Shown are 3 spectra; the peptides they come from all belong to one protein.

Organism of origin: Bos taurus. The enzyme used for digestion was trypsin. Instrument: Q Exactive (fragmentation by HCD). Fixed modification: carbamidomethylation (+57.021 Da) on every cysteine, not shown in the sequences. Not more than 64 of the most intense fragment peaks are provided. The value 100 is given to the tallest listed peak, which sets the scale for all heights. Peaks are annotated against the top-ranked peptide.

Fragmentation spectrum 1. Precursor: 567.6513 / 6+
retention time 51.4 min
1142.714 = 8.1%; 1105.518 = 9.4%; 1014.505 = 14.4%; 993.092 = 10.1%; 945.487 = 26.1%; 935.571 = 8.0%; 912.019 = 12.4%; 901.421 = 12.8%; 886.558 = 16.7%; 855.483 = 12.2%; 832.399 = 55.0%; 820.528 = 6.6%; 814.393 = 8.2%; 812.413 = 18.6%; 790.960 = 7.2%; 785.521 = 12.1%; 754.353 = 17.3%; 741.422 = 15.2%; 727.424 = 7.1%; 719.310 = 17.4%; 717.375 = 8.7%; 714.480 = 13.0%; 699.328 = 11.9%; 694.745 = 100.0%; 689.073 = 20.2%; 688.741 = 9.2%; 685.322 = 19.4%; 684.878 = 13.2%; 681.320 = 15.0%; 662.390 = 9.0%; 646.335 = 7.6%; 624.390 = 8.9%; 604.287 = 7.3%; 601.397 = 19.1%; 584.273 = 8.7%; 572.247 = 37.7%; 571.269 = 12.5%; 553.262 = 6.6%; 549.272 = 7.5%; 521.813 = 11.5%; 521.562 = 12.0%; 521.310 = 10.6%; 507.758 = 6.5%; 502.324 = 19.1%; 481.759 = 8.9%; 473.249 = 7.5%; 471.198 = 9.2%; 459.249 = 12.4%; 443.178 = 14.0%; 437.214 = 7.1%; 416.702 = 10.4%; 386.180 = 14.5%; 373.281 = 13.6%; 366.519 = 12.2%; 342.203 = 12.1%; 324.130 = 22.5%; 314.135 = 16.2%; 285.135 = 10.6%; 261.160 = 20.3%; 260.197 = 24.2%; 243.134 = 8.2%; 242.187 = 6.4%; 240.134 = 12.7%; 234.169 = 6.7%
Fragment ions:
260.20 y2 +LK
373.28 y3 +L
502.32 y4 +E
601.40 y5 +V
714.48 y6 +L
785.52 y7 +A
886.56 y8 +T
1142.71 y10 +KQ
820.53 y14++
935.57 y16++ +TE
993.09 y17++ +D
662.39 y17+++
694.75 y18+++ +P
261.16 b2 +LF
646.34 b5 +TFH
717.38 b6 +A
832.40 b7 +D
416.70 b7++
945.49 b8 +I
473.25 b8++
1105.52 b9 +C
553.26 b9++
242.19 y2-H2O
814.39 b7-H2O
243.13 int. EL
285.14 int. FH
314.14 int. PDT
324.13 int. HAD
342.20 int. LVE
386.18 int. TFH
437.21 int. HADI
443.18 int. PDTE
471.20 int. FHAD
571.27 int. PDTEK
699.33 int. PDTEKQ
Top hit: LFTFHADICTLPDTEKQIKKQTALVELLK
Estimated confidence: firm, 99%
Other contenders: none

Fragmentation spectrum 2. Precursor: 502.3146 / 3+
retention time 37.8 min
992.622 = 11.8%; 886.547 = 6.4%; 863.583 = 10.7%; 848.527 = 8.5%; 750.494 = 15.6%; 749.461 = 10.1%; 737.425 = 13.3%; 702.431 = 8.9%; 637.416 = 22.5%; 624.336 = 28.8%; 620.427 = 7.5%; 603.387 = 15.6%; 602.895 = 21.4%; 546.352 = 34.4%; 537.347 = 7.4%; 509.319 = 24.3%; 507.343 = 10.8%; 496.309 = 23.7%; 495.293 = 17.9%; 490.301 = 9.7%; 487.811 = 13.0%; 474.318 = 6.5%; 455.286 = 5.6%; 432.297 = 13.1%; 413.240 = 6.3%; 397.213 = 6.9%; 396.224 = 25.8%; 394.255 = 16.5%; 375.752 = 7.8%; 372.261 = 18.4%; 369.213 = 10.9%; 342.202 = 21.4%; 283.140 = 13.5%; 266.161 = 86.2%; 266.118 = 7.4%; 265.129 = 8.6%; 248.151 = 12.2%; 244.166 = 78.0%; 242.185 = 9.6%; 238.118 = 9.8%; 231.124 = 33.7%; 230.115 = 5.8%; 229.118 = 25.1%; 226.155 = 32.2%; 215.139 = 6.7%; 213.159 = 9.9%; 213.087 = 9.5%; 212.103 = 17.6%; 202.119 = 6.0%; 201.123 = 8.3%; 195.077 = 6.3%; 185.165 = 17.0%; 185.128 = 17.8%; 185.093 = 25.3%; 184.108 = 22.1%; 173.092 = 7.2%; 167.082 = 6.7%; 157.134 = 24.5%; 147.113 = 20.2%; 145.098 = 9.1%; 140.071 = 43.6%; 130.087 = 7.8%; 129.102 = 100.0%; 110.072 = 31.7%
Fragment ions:
147.11 y1 +K
244.17 y2 +P
372.26 y3 +K
509.32 y4 +H
637.42 y5 +K
750.49 y6 +L
375.75 y6++
863.58 y7 +L
432.30 y7++
992.62 y8 +E
546.35 y9++ +V
602.90 y10++ +L
230.12 b2 +QT
129.10 y1-H2O
130.09 y1-NH3
226.16 y2-H2O
487.81 y8-H2O++
537.35 y9-H2O++
212.10 b2-H2O
213.09 b2-NH3
283.14 b3-H2O
396.22 b4-H2O
397.21 b4-NH3
495.29 b5-H2O
624.34 b6-H2O
737.43 b7-H2O
490.30 b9-NH3++
202.12 a2
496.31 precursor-H2O+++
145.10 int. TA-CO
157.13 int. AL-CO
173.09 int. TA
185.13 int. AL
185.17 int. LV-CO
201.12 int. VE-CO
213.16 int. LV
229.12 int. VE
242.19 int. LK
266.16 int. KH
342.20 int. LVE
394.26 int. KHK
413.24 int. ALVE
455.29 int. LVEL
507.34 int. LKHK
110.07 imm. H
Top hit: QTALVELLKHKPK
Estimated confidence: firm, 99%
Other contenders: none

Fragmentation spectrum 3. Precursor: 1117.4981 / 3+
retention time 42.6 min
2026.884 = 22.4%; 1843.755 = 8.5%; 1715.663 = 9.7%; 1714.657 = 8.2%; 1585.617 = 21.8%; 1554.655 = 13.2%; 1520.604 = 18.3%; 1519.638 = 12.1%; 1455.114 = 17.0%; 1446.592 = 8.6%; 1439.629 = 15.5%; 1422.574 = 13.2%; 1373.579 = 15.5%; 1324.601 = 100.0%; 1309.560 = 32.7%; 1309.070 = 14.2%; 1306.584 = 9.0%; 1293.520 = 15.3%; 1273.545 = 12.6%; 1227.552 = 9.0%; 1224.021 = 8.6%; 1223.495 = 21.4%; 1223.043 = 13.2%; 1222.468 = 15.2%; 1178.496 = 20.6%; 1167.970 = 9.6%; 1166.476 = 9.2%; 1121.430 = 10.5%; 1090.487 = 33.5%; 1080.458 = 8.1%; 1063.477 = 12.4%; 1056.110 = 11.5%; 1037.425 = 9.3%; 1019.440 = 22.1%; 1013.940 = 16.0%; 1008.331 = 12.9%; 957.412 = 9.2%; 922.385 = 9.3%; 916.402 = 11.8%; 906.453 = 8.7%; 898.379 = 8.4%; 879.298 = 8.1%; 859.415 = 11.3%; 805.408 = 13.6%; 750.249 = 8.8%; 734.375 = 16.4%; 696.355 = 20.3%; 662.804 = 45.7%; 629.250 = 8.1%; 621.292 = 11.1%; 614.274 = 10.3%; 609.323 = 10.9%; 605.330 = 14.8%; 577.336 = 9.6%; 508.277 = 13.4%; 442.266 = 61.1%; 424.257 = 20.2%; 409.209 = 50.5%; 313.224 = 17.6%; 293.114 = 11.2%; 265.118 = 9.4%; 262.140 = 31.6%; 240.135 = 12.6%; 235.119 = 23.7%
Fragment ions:
262.14 y2 +DK
409.21 y3 +F
508.28 y4 +V
609.32 y5 +T
696.36 y6 +S
859.42 y7 +Y
1019.44 y8 +C
1090.49 y9 +A
1227.55 y10 +H
614.27 y10++
1324.60 y11 +P
662.80 y11++
1439.63 y12 +D
1554.66 y13 +D
957.41 y16++ +CAK
1037.43 y17++ +C
1166.48 y19++ +EE
1273.55 y21++ +TL
1309.07 y22++ +A
1373.58 y23++ +E
1455.11 y24++ +Y
1519.64 y25++ +E
313.22 b3 +LAK
442.27 b4 +E
605.33 b5 +Y
734.38 b6 +E
805.41 b7 +A
906.45 b8 +T
2026.88 b17
1013.94 b17++
1306.58 y11-H2O
1446.59 y24-NH3++
424.26 b4-H2O
577.34 a5
235.12 int. PH
265.12 int. EY-CO
293.11 int. EY
629.25 int. PHACY
Top hit: LAKEYEATLEECCAKDDPHACYSTVFDK
Estimated confidence: firm, 99%
Other contenders: none

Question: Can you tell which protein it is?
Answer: Albumin (ALB, P02769).

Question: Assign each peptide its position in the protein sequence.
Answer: LAKEYEATLEECCAKDDPHACYSTVFDK (372-399), LFTFHADICTLPDTEKQIKKQTALVELLK (529-557), QTALVELLKHKPK (549-561).

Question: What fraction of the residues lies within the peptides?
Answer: Sequence coverage: 61/607 residues, 10%.